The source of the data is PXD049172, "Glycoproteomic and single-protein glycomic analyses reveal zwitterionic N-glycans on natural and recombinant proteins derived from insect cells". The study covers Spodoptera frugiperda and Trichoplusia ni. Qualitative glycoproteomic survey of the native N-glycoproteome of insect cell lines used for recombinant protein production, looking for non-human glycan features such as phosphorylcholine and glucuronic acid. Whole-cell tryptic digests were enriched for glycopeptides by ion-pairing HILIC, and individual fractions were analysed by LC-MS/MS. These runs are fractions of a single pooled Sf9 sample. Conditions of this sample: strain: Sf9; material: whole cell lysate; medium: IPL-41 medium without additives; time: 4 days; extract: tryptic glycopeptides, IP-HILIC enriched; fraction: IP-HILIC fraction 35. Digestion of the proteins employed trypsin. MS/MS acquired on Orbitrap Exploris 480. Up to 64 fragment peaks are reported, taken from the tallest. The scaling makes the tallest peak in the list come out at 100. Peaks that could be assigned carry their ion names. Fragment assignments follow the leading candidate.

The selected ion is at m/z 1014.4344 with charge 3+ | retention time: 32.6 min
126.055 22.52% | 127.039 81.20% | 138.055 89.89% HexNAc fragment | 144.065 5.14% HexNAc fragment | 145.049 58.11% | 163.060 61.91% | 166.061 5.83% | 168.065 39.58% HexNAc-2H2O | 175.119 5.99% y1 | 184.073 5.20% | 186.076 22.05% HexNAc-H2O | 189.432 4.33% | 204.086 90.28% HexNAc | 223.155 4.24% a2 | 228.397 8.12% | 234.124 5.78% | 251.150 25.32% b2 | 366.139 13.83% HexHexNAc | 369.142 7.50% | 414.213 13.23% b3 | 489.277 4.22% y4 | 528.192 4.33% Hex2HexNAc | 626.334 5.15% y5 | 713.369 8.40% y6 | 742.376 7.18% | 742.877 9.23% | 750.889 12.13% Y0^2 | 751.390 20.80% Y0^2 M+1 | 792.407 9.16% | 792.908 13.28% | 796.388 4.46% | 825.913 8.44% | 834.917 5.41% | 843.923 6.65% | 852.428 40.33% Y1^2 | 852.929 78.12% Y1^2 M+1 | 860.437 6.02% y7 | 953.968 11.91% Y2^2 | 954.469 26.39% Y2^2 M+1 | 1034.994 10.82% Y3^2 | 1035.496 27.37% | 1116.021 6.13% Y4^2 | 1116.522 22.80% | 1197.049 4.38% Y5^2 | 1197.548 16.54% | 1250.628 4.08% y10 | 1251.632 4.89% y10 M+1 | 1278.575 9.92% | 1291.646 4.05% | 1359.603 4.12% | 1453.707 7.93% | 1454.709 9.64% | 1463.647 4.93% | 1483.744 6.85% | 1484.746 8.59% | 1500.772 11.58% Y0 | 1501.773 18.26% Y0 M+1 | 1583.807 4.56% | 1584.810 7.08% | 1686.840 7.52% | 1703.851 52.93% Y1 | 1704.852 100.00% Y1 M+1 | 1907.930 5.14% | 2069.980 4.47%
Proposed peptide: LHYLN[Glycan:HexNAc2Hex7]FSHNSIR
Confidence: 90%
Calculated mass: 3040.2919 Da; Mass error: -3.4 ppm; Precursor neutral mass: 3040.281 Da; Residues the ladder does not order: L1-H2, L4-N5, N9-I11